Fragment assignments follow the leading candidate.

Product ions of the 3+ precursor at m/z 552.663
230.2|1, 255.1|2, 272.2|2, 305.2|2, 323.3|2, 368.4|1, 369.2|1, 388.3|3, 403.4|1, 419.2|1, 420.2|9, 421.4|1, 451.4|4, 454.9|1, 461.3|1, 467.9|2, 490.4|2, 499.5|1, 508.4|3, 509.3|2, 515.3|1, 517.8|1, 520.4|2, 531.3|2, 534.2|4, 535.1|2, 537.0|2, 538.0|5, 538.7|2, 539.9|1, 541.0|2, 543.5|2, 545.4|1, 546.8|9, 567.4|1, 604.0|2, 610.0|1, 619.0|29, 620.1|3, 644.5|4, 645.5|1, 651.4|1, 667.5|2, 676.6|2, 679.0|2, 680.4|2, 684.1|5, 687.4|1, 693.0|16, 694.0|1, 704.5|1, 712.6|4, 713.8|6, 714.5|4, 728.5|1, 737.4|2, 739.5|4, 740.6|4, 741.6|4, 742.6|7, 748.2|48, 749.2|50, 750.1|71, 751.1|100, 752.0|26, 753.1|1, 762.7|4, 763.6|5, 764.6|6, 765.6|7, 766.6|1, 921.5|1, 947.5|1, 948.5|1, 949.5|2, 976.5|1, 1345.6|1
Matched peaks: y8^2 619.0; b1 +(tmtpro)-D 420.2; b7^2 693.0; b8^2 +P 741.6; y5-18^2 451.4; b6-18^2 467.9; b7-18^2 684.1; parent-18^3 546.8; b1 isotope 421.4
Candidate: (tmtpro)-DFLGNTK(tmtpro)PR
Conf.: 0.90
Modifications: a TMTpro tag on the N-terminus and a TMTpro tag on K7 | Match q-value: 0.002 | Taxon: Homo sapiens | Measured neutral mass: 1654.967 Da | Order taken from the database: F2-K7

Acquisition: Sample source (organism): Homo sapiens. Sample details: material: retina (macular punch inferior to fovea); mixed in multiplex: post-mortem interval 12 h and 18 h, 7 donors; fraction: high pH fraction 32% acetonitrile. Cleavage enzyme: trypsin. Run on Orbitrap Eclipse, fragmented with CID. Low-resolution MS/MS; allow 0.5 m/z on fragment masses.